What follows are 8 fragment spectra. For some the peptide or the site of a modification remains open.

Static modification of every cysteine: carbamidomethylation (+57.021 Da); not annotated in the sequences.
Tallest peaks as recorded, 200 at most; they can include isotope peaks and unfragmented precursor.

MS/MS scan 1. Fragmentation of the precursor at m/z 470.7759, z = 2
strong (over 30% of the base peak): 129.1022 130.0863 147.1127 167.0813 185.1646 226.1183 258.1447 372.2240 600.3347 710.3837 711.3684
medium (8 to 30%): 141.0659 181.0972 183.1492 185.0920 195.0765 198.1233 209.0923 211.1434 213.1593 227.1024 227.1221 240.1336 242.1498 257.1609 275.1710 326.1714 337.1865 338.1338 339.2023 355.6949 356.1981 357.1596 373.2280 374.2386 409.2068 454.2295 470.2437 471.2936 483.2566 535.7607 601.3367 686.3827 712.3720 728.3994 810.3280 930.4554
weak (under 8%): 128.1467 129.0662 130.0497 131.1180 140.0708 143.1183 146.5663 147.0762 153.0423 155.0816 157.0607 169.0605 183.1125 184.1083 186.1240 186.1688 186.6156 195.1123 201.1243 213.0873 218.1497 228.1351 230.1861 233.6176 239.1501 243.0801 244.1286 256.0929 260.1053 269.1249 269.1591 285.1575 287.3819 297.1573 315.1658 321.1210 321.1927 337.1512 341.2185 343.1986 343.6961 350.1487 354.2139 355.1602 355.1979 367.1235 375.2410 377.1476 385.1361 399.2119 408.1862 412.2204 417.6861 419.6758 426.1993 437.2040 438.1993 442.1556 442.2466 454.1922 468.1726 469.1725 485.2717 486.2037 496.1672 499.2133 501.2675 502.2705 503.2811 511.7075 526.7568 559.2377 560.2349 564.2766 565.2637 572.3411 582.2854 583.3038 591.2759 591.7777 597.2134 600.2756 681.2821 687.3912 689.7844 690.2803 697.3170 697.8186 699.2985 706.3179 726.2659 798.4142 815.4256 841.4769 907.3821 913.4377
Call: VIQPEVQK (99%)
Mods: none | Explained intensity: 45% | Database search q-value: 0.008
Labelled peaks: 147.1127 [y1]; 275.1710 [y2]; 374.2386 [y3]; 503.2811 [y4]; 600.3347 [y5]; 728.3994 [y6]; 841.4769 [y7]; 213.1593 [b2]; 341.2185 [b3]; 129.1022 [y1-H2O]; 130.0863 [y1-NH3]; 257.1609 [y2-H2O]; 258.1447 [y2-NH3]; 485.2717 [y4-H2O]; 583.3038 [y5-NH3]; 710.3837 [y6-H2O]; 711.3684 [y6-NH3]; 355.6949 [y6-H2O^2]; 185.1646 [a2]; 326.1714 [int(PEV)]; 337.1512 [int(QPE-H2O)]; 339.2023 [int(IQP)]; 355.1602 [int(QPE)]; 454.2295 [int(QPEV)]; 186.1688 [a2 M+1]; 356.1981 [y6-H2O^2 M+1]; 375.2410 [y3 M+1]; 601.3367 [y5 M+1]; 712.3720 [y6-NH3 M+1]

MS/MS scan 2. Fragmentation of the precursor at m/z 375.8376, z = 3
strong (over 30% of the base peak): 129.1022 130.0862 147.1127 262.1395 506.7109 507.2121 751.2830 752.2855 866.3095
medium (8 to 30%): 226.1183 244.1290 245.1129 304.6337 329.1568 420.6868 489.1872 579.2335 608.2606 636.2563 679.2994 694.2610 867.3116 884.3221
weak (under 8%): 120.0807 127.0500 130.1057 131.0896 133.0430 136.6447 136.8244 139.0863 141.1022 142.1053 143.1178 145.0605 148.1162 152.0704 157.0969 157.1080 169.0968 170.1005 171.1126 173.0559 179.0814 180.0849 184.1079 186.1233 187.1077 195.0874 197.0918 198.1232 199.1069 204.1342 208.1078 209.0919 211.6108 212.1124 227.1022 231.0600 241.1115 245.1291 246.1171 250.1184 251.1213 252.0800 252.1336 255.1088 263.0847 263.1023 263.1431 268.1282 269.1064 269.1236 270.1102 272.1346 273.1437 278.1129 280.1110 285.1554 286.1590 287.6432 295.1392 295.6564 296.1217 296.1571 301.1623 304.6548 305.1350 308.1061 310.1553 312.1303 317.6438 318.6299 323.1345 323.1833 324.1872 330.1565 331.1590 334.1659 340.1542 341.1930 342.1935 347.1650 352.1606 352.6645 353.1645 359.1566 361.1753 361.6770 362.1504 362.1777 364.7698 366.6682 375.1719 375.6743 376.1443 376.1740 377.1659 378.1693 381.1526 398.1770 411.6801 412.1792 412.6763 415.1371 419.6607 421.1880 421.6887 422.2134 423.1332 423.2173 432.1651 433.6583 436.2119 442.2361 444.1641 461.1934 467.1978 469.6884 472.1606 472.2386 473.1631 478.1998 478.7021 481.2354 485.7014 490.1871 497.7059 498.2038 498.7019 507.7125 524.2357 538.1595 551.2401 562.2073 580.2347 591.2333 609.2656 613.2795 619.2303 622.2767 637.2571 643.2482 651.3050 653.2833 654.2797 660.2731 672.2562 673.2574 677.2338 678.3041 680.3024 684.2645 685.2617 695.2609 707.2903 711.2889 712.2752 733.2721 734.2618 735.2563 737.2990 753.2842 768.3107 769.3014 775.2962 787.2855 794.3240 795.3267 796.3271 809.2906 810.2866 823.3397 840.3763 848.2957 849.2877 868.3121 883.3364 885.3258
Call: IGDRCFDDK (99%)
Mods: only the fixed ones | Explained intensity: 49% | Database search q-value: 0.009
Labelled peaks: 147.1127 [y1]; 262.1395 [y2]; 524.2357 [y4]; 684.2645 [y5]; 420.6868 [y6^2]; 478.1998 [y7^2]; 506.7109 [y8^2]; 171.1126 [b2]; 442.2361 [b4]; 129.1022 [y1-H2O]; 130.0862 [y1-NH3]; 244.1290 [y2-H2O]; 245.1129 [y2-NH3]; 359.1566 [y3-H2O]; 823.3397 [y6-NH3]; 411.6801 [y6-H2O^2]; 469.6884 [y7-NH3^2]; 497.7059 [y8-H2O^2]; 268.1282 [b3-H2O]; 143.1178 [a2]; 145.0605 [int(GD-CO)]; 173.0559 [int(GD)]; 231.0600 [int(DD)]; 263.1023 [int(FD)]; 272.1346 [int(DR)]; 280.1110 [int(CF-CO)]; 308.1061 [int(CF)]; 329.1568 [int(GDR)]; 423.1332 [int(CFD)]; 432.1651 [int(DRC)]; 489.1872 [int(GDRC)]; 538.1595 [int(CFDD)]; 579.2335 [int(DRCF)]; 120.0807 [Imm-F]; 133.0430 [Imm-C(cam)]; 130.1057 [y1-H2O M+1]; 131.0896 [y1-NH3 M+1]; 148.1162 [y1 M+1]; 246.1171 [y2-NH3 M+1]; 263.1431 [y2 M+1]; 412.1792 [y6-H2O^2 M+1]; 421.1880 [y6^2 M+1]; 421.6887 [y6^2 M+2]; 478.7021 [y7^2 M+1]; 490.1871 [int(GDRC) M+1]; 498.2038 [y8-H2O^2 M+1]; 498.7019 [y8-H2O^2 M+2]; 507.2121 [y8^2 M+1]; 507.7125 [y8^2 M+2]; 580.2347 [int(DRCF) M+1]; 685.2617 [y5 M+1]

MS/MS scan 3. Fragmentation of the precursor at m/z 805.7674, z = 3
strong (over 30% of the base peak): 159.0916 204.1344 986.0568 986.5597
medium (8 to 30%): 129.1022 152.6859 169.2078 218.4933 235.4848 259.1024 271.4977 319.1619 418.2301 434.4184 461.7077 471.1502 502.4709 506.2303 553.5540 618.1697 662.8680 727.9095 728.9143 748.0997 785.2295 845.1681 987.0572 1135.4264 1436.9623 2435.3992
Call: GSNWPTLLWYRPNSLLVVDGK (90%)
Mods: none | Explained intensity: 50% | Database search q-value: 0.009
Labelled peaks: 204.1344 [y2]; 319.1619 [y3]; 418.2301 [y4]; 986.0568 [y17^2]; 259.1024 [b3]; 129.1022 [y1-H2O]; 159.0916 [Imm-W]; 986.5597 [y17^2 M+1]; 987.0572 [y17^2 M+2]

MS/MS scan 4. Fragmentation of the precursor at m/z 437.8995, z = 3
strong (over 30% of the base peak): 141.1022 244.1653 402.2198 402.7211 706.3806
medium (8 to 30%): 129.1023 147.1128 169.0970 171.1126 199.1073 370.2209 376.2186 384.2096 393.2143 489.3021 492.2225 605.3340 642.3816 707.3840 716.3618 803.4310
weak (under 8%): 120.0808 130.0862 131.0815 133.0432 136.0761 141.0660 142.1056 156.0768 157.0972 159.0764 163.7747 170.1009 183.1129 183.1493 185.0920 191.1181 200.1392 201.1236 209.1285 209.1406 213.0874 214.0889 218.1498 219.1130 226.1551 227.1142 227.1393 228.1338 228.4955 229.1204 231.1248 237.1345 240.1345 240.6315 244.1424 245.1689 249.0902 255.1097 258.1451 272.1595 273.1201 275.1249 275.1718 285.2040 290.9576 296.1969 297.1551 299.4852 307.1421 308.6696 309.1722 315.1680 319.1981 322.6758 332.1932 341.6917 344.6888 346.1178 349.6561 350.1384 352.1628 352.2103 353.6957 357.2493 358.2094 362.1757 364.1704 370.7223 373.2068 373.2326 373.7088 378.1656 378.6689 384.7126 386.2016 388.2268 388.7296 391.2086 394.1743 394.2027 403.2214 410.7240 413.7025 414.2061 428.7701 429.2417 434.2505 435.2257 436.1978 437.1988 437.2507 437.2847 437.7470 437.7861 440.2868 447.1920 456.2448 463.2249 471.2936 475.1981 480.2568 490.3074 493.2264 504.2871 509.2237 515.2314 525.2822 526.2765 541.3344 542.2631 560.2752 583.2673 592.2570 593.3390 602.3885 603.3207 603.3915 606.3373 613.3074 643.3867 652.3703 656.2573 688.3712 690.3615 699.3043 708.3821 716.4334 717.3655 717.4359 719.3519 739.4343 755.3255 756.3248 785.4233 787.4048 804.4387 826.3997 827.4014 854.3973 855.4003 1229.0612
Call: KHVDLNICGQK (65%)
Labelled peaks: 147.1128 [y1]; 275.1718 [y2]; 332.1932 [y3]; 492.2225 [y4]; 719.3519 [y6]; 480.2568 [b4]; 240.6315 [b4^2]; 593.3390 [b5]; 129.1023 [y1-H2O]; 130.0862 [y1-NH3]; 258.1451 [y2-NH3]; 315.1680 [y3-NH3]; 475.1981 [y4-NH3]; 463.2249 [b4-NH3]; 690.3615 [b6-NH3]; 402.2198 [b7-NH3^2]; 346.1178 [int(CGQ)]; 352.1628 [int(HVD)]; 456.2448 [int(DLNI)]; 133.0432 [Imm-C(cam)]; 402.7211 [b7-NH3^2 M+1]; 403.2214 [b7-NH3^2 M+2]; 493.2264 [y4 M+1]

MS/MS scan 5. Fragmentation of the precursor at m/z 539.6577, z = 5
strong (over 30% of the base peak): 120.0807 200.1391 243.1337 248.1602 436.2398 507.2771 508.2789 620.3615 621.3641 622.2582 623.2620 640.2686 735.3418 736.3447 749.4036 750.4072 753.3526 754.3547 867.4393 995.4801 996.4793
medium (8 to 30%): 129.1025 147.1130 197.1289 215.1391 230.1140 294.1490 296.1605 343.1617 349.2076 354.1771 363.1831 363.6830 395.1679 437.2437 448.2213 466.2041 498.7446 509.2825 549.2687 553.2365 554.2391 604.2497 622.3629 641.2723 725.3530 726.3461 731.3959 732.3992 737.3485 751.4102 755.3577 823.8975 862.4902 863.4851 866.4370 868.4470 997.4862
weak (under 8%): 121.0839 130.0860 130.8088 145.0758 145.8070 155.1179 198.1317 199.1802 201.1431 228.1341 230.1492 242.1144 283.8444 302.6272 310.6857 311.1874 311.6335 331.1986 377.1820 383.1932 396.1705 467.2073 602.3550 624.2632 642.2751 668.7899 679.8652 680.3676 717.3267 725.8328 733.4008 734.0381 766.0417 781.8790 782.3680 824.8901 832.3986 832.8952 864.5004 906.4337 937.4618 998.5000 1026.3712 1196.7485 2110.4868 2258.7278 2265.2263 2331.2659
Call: unknown

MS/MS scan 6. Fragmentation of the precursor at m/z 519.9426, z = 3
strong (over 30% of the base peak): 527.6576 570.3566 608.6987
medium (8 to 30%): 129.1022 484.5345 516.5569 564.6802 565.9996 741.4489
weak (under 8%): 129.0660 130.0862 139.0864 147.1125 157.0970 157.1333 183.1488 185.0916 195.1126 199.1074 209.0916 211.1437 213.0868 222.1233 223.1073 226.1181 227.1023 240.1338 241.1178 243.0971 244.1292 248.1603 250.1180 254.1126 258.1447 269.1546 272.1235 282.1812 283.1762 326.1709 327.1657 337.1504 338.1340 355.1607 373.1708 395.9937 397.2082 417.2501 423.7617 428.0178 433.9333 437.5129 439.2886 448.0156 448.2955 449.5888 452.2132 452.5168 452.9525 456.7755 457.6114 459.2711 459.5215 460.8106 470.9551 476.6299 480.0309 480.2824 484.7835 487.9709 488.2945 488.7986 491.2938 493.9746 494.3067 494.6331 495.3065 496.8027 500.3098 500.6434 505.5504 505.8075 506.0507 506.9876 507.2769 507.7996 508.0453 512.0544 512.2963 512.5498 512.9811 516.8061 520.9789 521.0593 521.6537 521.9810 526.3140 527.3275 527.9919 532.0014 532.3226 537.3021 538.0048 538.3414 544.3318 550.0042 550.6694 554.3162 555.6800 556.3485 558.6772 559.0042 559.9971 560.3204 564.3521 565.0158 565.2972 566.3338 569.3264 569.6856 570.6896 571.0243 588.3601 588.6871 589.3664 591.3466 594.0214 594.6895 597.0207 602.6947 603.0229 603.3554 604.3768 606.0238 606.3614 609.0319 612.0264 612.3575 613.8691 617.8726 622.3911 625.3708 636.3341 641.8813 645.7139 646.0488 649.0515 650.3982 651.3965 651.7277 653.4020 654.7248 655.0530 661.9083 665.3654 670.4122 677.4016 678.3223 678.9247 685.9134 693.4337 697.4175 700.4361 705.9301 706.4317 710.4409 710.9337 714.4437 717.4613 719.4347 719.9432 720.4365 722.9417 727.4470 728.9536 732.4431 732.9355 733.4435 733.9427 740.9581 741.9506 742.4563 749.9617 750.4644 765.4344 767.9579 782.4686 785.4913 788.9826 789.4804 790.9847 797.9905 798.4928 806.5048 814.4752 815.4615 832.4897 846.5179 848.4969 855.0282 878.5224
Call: unassigned

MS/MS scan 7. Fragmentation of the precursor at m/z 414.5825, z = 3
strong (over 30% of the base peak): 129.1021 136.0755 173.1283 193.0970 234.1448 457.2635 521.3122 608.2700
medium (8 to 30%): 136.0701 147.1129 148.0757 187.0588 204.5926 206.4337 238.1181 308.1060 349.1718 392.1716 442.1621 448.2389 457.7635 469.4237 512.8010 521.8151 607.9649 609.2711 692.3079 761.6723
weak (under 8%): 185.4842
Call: unidentified

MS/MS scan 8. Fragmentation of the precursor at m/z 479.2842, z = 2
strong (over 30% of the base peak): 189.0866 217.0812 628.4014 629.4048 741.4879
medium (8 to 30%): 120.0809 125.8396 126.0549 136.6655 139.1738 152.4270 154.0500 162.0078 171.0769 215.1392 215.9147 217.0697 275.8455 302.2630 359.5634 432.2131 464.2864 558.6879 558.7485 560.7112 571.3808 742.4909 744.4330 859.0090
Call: SEIGPLTIK (75%)
Labelled peaks: 571.3808 [y5]; 628.4014 [y6]; 741.4879 [y7]; 217.0812 [b2]; 189.0866 [a2]; 215.1392 [int(LT)]; 629.4048 [y6 M+1]; 742.4909 [y7 M+1]

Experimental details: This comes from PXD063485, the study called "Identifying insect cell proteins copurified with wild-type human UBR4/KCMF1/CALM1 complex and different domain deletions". Species of origin: Trichoplusia ni. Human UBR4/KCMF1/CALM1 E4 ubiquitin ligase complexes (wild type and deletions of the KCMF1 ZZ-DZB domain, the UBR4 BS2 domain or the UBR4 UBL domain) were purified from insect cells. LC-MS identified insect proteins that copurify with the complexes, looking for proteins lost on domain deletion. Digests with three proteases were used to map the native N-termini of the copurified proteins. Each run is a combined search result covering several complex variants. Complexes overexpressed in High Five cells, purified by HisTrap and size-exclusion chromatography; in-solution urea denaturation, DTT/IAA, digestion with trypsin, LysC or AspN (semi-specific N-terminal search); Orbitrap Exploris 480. Sample details: strain: High Five cells; material: purified recombinant human UBR4/KCMF1/CALM1 complex with copurified insect proteins; extract: HisTrap affinity and size-exclusion purification. Proteins were subjected to digestion with trypsin. Spectra from Orbitrap Exploris 480, fragmentation method HCD.